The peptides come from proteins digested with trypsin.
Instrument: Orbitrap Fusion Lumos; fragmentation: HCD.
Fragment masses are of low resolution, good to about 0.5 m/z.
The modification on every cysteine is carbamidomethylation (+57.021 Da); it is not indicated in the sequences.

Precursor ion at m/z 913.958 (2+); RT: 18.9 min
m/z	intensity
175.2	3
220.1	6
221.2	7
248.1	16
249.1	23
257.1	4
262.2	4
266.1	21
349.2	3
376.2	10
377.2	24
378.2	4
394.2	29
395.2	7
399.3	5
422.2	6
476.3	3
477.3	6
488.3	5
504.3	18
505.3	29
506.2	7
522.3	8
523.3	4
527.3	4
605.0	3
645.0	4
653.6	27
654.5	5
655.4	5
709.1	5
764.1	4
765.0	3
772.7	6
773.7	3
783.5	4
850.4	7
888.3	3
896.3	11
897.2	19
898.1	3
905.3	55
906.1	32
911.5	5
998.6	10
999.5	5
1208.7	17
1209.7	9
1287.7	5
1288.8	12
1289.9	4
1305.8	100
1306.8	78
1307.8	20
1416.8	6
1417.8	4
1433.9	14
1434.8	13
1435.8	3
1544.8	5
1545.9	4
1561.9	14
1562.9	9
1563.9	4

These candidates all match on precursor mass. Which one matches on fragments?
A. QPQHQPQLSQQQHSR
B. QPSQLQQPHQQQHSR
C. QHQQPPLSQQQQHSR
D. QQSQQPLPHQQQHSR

(C)
Compare the matched b and y ions: 11 for A, 8 for B, 18 for C and 9 for D.

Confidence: almost certain
Peaks accounted for:
  175.2 y1
  262.2 y2
  399.3 y3
  527.3 y4
  655.4 y5
  783.5 y6
  911.5 y7
  998.6 y8
  1208.7 y10
  605.0 y10^2
  1305.8 y11
  653.6 y11^2
  1433.9 y12
  1561.9 y13
  266.1 b2
  394.2 b3
  522.3 b4
  1287.7 y11-H2O
  1288.8 y11-NH3
  1416.8 y12-NH3
  1544.8 y13-NH3
  248.1 b2-H2O
  249.1 b2-NH3
  376.2 b3-H2O
  377.2 b3-NH3
  504.3 b4-H2O
  505.3 b4-NH3
  905.3 prec-H2O^2
  378.2 b3-NH3 iso1
  395.2 b3 iso1
  506.2 b4-NH3 iso1
  999.5 y8 iso1
  1209.7 y10 iso1
  1289.9 y11-NH3 iso1
  1306.8 y11 iso1
  1417.8 y12-NH3 iso1
  1434.8 y12 iso1
  1545.9 y13-NH3 iso1
  1562.9 y13 iso1